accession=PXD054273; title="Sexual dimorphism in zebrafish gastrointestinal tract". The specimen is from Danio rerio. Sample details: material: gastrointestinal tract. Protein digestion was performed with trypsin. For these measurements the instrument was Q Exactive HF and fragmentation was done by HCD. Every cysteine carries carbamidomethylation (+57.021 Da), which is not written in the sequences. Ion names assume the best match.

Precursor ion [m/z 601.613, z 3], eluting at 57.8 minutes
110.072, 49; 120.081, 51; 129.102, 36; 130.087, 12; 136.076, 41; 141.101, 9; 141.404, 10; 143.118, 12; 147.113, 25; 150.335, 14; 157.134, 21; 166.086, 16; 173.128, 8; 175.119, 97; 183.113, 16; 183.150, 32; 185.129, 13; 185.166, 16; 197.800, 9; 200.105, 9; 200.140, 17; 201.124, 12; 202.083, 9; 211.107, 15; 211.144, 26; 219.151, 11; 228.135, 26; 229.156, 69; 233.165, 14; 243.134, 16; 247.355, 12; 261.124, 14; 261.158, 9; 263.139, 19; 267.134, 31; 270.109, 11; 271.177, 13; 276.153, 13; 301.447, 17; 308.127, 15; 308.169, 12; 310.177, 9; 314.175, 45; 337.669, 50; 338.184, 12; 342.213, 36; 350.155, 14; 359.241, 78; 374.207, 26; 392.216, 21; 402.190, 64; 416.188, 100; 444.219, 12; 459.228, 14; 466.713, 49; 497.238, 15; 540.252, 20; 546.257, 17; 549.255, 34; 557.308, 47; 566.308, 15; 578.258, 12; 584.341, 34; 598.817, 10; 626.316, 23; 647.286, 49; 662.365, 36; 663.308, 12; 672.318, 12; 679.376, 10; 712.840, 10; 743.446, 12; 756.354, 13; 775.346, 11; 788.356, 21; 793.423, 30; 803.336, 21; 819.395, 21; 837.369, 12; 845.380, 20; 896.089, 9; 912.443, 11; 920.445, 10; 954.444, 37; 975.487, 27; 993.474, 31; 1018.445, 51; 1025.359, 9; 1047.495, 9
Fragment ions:
110.072 immonium H
120.081 immonium F
129.102 y(1)-H2O
130.087 y(1)-NH3
136.076 immonium Y
147.113 y(1)
200.140 a(2)
211.107 b(2)-NH3
228.135 b(2)
276.153 y(2)
546.257 y(9)-CH4SO++
578.258 y(9)++
663.308 y(11)++
756.354 y(13)-CH4SO++
788.356 y(13)++
845.380 y(14)++
954.444 y(8)-CH4SO
1018.445 y(8)
Shortlist: {"LNSYGIHPFYM(ox)GMEK": "more likely than not, 70%", "LNSYGIHPFYMGM(ox)EK": "less likely, 30%"}
Too few site-determining ions to place the modification firmly.
Protein's organism: Danio rerio; Neutral mass: 1801.817 Da